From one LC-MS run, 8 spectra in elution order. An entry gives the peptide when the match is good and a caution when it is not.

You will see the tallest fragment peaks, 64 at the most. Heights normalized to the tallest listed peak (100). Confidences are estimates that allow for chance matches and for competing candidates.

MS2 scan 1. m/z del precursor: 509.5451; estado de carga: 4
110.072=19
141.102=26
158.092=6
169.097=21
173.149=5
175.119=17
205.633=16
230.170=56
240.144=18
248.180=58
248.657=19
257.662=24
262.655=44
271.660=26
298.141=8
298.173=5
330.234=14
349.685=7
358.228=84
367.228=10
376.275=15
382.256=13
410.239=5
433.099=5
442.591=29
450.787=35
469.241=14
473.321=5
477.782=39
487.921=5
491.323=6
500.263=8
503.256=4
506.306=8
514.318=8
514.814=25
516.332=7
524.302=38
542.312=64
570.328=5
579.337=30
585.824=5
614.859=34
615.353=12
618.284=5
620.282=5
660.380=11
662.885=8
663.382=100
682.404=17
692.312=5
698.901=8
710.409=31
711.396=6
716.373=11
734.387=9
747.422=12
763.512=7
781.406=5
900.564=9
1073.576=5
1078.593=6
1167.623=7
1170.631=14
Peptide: [+229.1629]-GASPAPQVPPPARPHGLR via the M+1 peak (0.50) / [+229.1629]-QPSGGRNVPGSLLNVGPR via the M+1 peak (0.10) / something unlisted (0.40)
What each peak is for the first candidate: [(110.072, "immonium H"), (158.092, "y1-NH3"), (175.119, "y1"), (230.170, "intact tag"), (330.234, "a2"), (358.228, "b2"), (514.318, "a4"), (524.302, "b4-H2O"), (542.312, "b4"), (579.337, "y5"), (662.885, "y12^2+"), (663.382, "y12^2+ M+1"), (682.404, "a6"), (710.409, "b6"), (711.396, "y13^2+")]

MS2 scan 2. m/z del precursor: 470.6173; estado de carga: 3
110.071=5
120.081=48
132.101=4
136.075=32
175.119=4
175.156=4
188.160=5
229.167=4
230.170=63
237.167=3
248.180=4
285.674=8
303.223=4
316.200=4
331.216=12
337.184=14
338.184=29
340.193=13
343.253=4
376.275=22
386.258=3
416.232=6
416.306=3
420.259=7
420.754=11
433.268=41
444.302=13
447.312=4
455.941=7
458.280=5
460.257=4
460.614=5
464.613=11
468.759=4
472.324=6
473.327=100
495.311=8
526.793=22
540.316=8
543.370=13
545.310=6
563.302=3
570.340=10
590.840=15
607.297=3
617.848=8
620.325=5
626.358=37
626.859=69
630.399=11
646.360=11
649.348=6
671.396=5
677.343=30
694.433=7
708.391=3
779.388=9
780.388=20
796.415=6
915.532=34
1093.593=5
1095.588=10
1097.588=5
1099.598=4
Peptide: [+229.1629]-TIVSIGDPK[+229.1629] plus a sodium ion in place of a proton (+21.982 Da), site not determined (0.90)
Taxon: Gallus gallus
What each peak is: [(230.170, "intact tag"), (237.167, "y2^2+"), (303.223, "a1"), (331.216, "b1"), (376.275, "y1"), (416.306, "a2"), (444.302, "b2"), (464.613, "prec-H2O^3+"), (473.327, "y2"), (540.316, "y8^2+"), (543.370, "b3"), (630.399, "b4"), (649.348, "y4-H2O")]

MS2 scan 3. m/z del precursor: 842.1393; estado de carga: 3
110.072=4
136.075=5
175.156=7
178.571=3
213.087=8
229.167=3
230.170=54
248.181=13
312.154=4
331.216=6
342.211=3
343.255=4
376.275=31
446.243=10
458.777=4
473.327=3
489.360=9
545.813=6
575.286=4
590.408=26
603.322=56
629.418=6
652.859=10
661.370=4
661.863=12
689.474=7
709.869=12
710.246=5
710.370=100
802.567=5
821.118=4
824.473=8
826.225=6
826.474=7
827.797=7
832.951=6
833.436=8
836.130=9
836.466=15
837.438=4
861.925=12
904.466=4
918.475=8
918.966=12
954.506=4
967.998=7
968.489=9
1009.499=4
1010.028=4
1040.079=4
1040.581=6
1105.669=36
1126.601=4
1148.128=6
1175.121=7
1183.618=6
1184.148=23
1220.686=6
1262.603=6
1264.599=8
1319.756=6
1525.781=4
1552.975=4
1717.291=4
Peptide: [+229.1629]-TDESAK[+229.1629]DVN[+0.9840]SSELVTLK[+229.1629] (0.99)
Calculated monoisotopic mass: 2523.3888 Da
Mass error: +2.9 ppm
Bonds covered: 12 of 16
Taxon: Gallus gallus
What each peak is: [(230.170, "intact tag"), (331.216, "b1"), (376.275, "y1"), (446.243, "b2"), (489.360, "y2"), (545.813, "b6^2+"), (575.286, "b3"), (590.408, "y3"), (603.322, "b7^2+"), (652.859, "b8^2+"), (689.474, "y4"), (710.370, "b9^2+"), (802.567, "y5"), (836.130, "prec-H2O^3+"), (836.466, "prec-NH3^3+"), (861.925, "b12^2+"), (918.475, "b13^2+"), (967.998, "b14^2+"), (1040.079, "y15^2+"), (1040.581, "y15^2+ M+1"), (1105.669, "y8"), (1220.686, "y9"), (1319.756, "y10")]

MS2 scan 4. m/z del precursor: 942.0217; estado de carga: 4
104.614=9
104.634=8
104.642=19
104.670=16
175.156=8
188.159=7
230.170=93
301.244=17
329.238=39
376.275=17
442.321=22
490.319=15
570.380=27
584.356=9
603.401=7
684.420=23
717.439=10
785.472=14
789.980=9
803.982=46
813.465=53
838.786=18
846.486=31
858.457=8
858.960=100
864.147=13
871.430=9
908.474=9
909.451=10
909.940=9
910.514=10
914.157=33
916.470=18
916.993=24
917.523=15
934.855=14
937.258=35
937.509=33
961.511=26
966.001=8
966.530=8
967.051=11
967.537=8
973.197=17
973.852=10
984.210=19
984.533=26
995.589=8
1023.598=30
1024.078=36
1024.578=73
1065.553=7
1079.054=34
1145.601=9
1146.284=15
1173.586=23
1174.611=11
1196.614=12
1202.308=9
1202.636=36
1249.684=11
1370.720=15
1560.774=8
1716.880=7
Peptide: [+229.1629]-VLQNEPLPEK[+229.1629]PEVN[+0.9840]GK[+229.1629]EPDDENLNK[+229.1629] via the M+2 peak (0.90)
Calculated monoisotopic mass: 3762.0499 Da
Bonds covered: 19 of 24
What each peak is: [(230.170, "intact tag"), (301.244, "a1"), (329.238, "b1"), (376.275, "y1"), (442.321, "b2"), (490.319, "y2"), (570.380, "b3"), (584.356, "internal PEK[+229.1629]"), (603.401, "y3"), (684.420, "b4"), (717.439, "y4"), (785.472, "a5"), (803.982, "b10^2+"), (813.465, "b5"), (838.786, "y16^3+"), (846.486, "y5"), (858.960, "y11^2+"), (864.147, "b17^3+"), (910.514, "b6"), (914.157, "y18^3+"), (916.470, "y12^2+"), (934.855, "b19^3+"), (937.258, "prec-NH3^4+"), (937.509, "prec-NH3^4+ M+1"), (961.511, "y6"), (966.001, "y13^2+"), (973.197, "b20^3+"), (984.210, "y20^3+"), (1023.598, "b7"), (1024.078, "b14^2+"), (1024.578, "b14^2+ M+1"), (1079.054, "y15^2+"), (1145.601, "y24^3+"), (1173.586, "y8"), (1249.684, "b9"), (1370.720, "y18^2+")]

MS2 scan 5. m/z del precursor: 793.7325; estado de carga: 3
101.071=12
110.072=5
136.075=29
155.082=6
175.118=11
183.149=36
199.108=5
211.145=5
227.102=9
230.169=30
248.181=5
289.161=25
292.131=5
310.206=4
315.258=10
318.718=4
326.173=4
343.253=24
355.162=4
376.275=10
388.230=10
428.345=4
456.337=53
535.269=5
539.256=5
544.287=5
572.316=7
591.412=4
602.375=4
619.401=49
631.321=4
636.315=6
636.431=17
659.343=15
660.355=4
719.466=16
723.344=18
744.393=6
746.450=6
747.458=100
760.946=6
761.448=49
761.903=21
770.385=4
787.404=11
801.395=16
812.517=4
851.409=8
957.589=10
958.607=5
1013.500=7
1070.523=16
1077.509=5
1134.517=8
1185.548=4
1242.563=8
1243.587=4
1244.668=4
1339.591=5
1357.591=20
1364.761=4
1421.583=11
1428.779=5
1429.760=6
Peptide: [+229.1629]-IIYQPIN[+0.9840]GDGPEQSTM[+15.9949]VGGR via the M+1 peak (0.90)
Calculated monoisotopic mass: 2377.1787 Da
Bonds covered: 14 of 19
Taxon: Gallus gallus
What each peak is: [(101.071, "immonium Q"), (136.075, "immonium Y"), (155.082, "internal GP"), (175.118, "y1"), (183.149, "internal PI-CO"), (199.108, "internal PE-CO"), (211.145, "internal PI"), (227.102, "internal PE"), (230.169, "intact tag"), (289.161, "y3"), (292.131, "internal YQ"), (315.258, "a1"), (326.173, "internal PIN[+0.9840]"), (343.253, "b1"), (355.162, "internal PEQ"), (388.230, "y4"), (428.345, "a2"), (456.337, "b2"), (535.269, "y5"), (539.256, "y10^2+"), (572.316, "y6-CH4SO"), (619.401, "b3"), (636.315, "y6"), (659.343, "y7-CH4SO"), (719.466, "a4"), (723.344, "y7"), (747.458, "b4"), (787.404, "y8-CH4SO"), (851.409, "y8"), (957.589, "b6"), (1013.500, "y10-CH4SO"), (1070.523, "y11-CH4SO"), (1134.517, "y11"), (1185.548, "y12-CH4SO"), (1242.563, "y13-CH4SO"), (1244.668, "b9"), (1357.591, "y14-CH4SO"), (1421.583, "y14")]

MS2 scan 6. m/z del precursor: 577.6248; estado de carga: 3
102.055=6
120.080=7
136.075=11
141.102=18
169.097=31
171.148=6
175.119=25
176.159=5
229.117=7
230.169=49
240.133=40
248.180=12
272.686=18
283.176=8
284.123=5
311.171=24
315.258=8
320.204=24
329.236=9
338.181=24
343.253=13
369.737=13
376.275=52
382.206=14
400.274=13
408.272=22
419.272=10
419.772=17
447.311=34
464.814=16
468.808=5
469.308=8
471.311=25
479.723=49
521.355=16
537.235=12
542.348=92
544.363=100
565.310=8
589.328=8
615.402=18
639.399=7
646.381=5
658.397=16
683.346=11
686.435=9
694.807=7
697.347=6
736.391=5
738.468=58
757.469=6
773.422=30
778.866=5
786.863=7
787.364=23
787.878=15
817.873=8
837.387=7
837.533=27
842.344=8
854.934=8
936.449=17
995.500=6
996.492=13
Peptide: [+229.1629]-ILSDDVPIC[+57.0215]EYR with a sodium ion in place of a proton (+21.982 Da) (unlocalised) (0.35) / something unlisted (0.65)
What each peak is: [(136.075, "immonium Y"), (175.119, "y1"), (230.169, "intact tag"), (315.258, "a1"), (338.181, "y2"), (343.253, "b1"), (479.723, "y7^2+"), (537.235, "y8^2+"), (658.397, "b4"), (694.807, "y11^2+"), (773.422, "b5"), (842.344, "y6-NH3")]

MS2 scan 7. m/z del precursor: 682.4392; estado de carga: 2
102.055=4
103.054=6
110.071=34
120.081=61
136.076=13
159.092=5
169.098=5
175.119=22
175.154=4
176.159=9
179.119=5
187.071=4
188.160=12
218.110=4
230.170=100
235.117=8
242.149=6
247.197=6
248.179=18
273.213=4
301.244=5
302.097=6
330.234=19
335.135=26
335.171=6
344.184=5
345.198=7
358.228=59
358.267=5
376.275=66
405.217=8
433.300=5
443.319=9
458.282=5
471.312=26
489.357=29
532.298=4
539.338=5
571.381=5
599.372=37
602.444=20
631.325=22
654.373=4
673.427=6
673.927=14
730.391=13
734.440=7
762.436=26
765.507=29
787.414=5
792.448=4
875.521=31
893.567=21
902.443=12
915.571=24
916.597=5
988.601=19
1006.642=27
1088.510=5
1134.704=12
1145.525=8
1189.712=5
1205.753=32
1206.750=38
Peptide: [+229.1629]-QLQYLLK[+229.1629] (0.99)
Calculated monoisotopic mass: 1362.8641 Da
Mass error: -0.2 ppm
Bonds covered: 6 of 6
Taxon: Gallus gallus
What each peak is: [(136.076, "immonium Y"), (230.170, "intact tag"), (242.149, "internal LQ"), (330.234, "a1"), (358.228, "b1"), (358.267, "y1-H2O"), (376.275, "y1"), (443.319, "a2"), (471.312, "b2"), (489.357, "y2"), (571.381, "a3"), (599.372, "b3"), (602.444, "y3"), (673.427, "prec-H2O^2+"), (673.927, "prec-NH3^2+"), (734.440, "a4"), (762.436, "b4"), (765.507, "y4"), (875.521, "b5"), (893.567, "y5"), (988.601, "b6"), (1006.642, "y6")]

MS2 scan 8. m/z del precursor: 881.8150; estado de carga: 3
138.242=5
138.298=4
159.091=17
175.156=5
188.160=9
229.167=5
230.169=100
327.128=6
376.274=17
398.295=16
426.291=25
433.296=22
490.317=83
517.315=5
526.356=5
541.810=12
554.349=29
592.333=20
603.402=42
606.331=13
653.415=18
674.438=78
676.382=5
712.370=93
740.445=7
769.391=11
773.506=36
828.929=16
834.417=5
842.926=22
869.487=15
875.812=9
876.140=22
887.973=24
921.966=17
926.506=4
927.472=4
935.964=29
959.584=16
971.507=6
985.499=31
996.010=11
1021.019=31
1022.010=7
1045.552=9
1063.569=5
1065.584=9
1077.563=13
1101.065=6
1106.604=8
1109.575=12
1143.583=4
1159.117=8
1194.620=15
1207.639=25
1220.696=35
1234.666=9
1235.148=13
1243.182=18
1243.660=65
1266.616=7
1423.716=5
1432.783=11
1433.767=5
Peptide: [+229.1629]-PVQVSEGREPDNFWVALGGK[+229.1629] (0.99)
Calculated monoisotopic mass: 2642.4222 Da
Mass error: +0.4 ppm
Bonds covered: 18 of 19
Taxon: Gallus gallus
What each peak is: [(159.091, "immonium W"), (230.169, "intact tag"), (327.128, "internal PDN"), (376.274, "y1"), (398.295, "a2"), (426.291, "b2"), (433.296, "y2"), (490.317, "y3"), (526.356, "a3"), (541.810, "b8^2+"), (554.349, "b3"), (603.402, "y4"), (606.331, "b9^2+"), (653.415, "b4"), (674.438, "y5"), (712.370, "b11^2+"), (740.445, "b5"), (769.391, "b12^2+"), (773.506, "y6"), (834.417, "b13-NH3^2+"), (842.926, "b13^2+"), (869.487, "b6"), (875.812, "prec-H2O^3+"), (876.140, "prec-NH3^3+"), (887.973, "y14^2+"), (926.506, "b7"), (935.964, "b14^2+"), (959.584, "y7"), (985.499, "b15^2+"), (996.010, "y16^2+"), (1021.019, "b16^2+"), (1045.552, "y17^2+"), (1065.584, "b8-NH3"), (1077.563, "b17^2+"), (1101.065, "y18-NH3^2+"), (1109.575, "y18^2+"), (1159.117, "y19^2+"), (1194.620, "b9-NH3"), (1220.696, "y9"), (1432.783, "y11")]

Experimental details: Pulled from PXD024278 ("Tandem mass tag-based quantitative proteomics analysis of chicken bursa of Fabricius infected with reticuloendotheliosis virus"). The sample material stems from Gallus gallus. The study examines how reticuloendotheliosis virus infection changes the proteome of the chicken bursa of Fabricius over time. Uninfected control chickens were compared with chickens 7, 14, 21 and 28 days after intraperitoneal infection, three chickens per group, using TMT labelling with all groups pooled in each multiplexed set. Experimental condition: strain: specific-pathogen-free chicken; material: bursa of Fabricius; fraction: 5. The sample was digested using trypsin. Fragmentation: HCD; instrument: Q Exactive Plus.